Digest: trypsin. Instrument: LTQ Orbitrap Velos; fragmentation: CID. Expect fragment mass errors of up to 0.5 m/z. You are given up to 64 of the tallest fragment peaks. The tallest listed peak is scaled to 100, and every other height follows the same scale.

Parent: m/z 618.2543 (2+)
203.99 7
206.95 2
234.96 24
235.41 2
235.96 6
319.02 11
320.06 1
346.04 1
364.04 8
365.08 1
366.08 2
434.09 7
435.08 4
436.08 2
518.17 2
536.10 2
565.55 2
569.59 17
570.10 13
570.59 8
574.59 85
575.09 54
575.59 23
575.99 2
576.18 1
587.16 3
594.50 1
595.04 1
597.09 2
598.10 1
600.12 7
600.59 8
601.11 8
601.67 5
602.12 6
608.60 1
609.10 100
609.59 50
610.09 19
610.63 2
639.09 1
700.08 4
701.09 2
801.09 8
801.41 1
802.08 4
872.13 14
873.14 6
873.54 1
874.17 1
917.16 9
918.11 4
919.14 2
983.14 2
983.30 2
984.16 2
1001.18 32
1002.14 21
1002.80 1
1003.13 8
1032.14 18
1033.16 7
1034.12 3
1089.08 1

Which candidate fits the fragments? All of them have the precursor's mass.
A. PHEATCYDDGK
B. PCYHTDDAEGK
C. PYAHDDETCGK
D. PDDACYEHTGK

A, namely PHEATCYDDGK. Totals of matched b and y ions: 18 for A, 8 for B, 4 for C and 4 for D.

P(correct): 99%
Explained peaks:
203.99 y2
319.02 y3
434.09 y4
597.09 y5
700.08 y6
801.09 y7
872.13 y8
1001.18 y9
569.59 y10++
234.96 b2
364.04 b3
435.08 b4
536.10 b5
639.09 b6
917.16 b8
1032.14 b9
983.14 y9-H2O
609.10 precursor-H2O++
365.08 b3 iso1
701.09 y6 iso1
873.14 y8 iso1
918.11 b8 iso1
1002.14 y9 iso1
1033.16 b9 iso1